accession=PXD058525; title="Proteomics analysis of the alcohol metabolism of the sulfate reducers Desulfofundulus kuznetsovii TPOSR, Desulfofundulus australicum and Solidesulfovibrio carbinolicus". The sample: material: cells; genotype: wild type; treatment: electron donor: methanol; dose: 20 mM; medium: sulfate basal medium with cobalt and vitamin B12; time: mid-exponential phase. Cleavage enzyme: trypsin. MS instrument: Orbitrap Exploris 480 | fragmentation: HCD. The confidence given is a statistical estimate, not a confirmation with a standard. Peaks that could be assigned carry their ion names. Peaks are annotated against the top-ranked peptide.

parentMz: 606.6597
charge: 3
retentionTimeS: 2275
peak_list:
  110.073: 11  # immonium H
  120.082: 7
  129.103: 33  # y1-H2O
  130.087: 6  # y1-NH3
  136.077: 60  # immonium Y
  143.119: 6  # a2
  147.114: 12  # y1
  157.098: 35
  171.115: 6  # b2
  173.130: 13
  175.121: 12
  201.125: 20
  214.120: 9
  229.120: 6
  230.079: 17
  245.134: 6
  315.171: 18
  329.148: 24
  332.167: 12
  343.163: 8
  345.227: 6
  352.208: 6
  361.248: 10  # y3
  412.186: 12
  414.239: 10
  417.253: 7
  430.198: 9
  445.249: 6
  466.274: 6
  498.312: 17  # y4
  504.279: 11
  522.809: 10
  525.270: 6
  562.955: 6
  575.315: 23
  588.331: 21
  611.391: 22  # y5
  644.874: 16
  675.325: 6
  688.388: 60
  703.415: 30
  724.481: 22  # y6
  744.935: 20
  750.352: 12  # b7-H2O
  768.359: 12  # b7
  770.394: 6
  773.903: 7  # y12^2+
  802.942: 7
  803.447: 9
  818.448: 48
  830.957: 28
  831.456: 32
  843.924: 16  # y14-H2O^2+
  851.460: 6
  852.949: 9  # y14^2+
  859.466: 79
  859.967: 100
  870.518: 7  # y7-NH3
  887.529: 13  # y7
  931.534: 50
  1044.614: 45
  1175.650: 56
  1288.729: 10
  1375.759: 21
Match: LGTDH(ox)IDYYLLHTLK
Assignment confidence: 70%
Measured neutral mass: 1816.957 Da